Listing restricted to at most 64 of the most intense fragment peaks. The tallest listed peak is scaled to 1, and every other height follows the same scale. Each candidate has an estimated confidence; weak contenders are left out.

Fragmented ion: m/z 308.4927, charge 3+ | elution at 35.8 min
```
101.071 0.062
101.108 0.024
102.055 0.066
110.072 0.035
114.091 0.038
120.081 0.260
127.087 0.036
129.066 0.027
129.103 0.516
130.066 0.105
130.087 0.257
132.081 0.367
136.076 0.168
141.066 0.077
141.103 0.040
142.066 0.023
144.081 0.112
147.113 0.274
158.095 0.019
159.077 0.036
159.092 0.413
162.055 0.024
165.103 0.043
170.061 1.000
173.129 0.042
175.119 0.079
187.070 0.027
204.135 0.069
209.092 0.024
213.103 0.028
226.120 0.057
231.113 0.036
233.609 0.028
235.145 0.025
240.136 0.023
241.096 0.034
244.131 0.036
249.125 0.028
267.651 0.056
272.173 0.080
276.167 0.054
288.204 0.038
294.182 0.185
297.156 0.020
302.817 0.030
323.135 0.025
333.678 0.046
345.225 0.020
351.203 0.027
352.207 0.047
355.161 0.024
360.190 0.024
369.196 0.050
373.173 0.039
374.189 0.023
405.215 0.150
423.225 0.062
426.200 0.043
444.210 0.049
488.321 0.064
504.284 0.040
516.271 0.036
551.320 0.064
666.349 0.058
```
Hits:
#1 WADKEFK	secure
PTMs: none
Mass error: +1.5 ppm
Intensity explained: 46%
Backbone bonds with an ion: 6 of 6
Protein's organism: Bombyx mori
Explained peaks: {"y1": 147.113, "y2": 294.182, "y3": 423.225, "y4": 551.320, "y4^2": 276.167, "y5": 666.349, "y5^2": 333.678, "y6^2": 369.196, "y1-H2O": 129.103, "y1-NH3": 130.087, "y3-H2O": 405.215, "y4-NH3^2": 267.651, "y6-H2O^2": 360.190, "precursor-NH3^3": 302.817, "internal-DKE-H2O": 355.161, "internal-DKE": 373.173, "internal-ADKE": 444.210, "immonium K": 101.108, "immonium E": 102.055, "immonium F": 120.081, "immonium W": 159.092}

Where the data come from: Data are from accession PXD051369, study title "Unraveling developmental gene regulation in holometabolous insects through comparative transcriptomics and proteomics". Material from Bombyx mori was analysed. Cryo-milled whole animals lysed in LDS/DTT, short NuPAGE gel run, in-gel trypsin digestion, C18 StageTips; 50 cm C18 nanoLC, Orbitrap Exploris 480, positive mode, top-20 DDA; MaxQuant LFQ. Sample details: material: whole animal; time: pupa, day 3 post-pupation; stage: pupa. Proteolysis: trypsin. How were the spectra acquired? On Orbitrap Exploris 480, using HCD.